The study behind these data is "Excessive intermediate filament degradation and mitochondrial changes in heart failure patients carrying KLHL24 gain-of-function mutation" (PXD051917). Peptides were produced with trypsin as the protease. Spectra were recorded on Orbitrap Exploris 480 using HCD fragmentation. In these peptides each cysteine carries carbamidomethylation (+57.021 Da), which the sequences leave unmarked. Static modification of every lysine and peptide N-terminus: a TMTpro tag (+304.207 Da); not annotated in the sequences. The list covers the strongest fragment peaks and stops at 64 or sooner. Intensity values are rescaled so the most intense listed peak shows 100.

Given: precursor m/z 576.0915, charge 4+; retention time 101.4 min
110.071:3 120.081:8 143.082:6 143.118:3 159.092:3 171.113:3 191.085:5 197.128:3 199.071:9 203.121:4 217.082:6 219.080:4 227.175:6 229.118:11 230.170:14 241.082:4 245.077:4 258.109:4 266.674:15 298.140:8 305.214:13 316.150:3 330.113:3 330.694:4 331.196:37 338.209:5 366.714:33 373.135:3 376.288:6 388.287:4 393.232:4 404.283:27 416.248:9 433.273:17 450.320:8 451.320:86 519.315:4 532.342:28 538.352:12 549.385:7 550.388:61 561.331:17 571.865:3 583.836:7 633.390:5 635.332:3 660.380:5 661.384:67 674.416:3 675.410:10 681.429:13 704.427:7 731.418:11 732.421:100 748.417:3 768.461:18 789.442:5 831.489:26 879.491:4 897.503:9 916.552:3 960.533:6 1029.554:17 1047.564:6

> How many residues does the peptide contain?
14 residues.

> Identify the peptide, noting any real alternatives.
QQLDEQILLLQHSK
Match confidence: very high, 99%

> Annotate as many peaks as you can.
{"110.071": "immonium H", "305.214": "whole tag", "338.209": "y3²⁺", "393.232": "y4-H2O²⁺", "433.273": "b1", "451.320": "y1", "538.352": "y2", "561.331": "b2", "571.865": "y7²⁺", "674.416": "b3", "675.410": "y3", "789.442": "b4", "916.552": "y5"}
Probable second peptide in the scan: VQEAVESMVK [z=3] - b2 532.342, y2 550.388, b3 661.384, y3 681.429, b4 732.421, y4 768.461, b5 831.489, y5 897.503, b6 960.533, b7 1047.564